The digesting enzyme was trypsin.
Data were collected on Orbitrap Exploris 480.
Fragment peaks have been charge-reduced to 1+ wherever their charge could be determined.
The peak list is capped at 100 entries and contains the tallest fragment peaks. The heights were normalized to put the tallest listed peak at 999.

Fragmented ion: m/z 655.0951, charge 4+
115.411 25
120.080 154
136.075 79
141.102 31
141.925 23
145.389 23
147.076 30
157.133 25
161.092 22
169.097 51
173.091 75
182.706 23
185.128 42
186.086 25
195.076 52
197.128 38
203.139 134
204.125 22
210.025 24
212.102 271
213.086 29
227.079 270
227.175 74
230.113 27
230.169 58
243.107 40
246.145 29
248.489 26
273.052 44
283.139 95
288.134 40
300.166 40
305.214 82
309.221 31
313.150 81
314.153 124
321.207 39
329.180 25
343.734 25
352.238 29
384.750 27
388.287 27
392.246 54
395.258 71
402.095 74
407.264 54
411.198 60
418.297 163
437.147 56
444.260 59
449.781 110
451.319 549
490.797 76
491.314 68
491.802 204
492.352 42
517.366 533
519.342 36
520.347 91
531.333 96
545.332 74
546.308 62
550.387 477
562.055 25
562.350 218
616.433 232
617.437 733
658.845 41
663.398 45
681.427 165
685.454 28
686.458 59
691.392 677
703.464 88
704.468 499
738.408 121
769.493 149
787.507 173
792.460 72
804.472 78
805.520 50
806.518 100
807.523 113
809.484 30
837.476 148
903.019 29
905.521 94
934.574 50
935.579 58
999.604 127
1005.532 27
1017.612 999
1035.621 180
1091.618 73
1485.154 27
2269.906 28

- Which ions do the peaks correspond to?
  120.080 (imm(F)); 283.139 (internal PAN); 305.214 (whole tag); 329.180 (internal ITN); 392.246 (b_1+); 411.198 (internal PANQ); 437.147 (internal C(cam)FE); 451.319 (y_1+); 491.314 (b_2+); 546.308 (y_7++); 550.387 (y_2+); 562.350 (b_3+); 663.398 (a_4+); 681.427 (y_3+); 691.392 (b_4+); 792.460 (y_4-NH3+); 804.472 (b_5+); 809.484 (y_4+); 905.521 (b_6+); 1091.618 (y_7+)

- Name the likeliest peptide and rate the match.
  (tmtpro)-SVAEITNAC(cam)FEPANQMVK(tmtpro) (very strong, 99%)

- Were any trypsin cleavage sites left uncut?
  Count: 0.

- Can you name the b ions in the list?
  b1, b2, b3, b4, b5 and b6.

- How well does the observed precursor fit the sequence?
  Computed m/z 655.0957, giving -0.9 ppm error.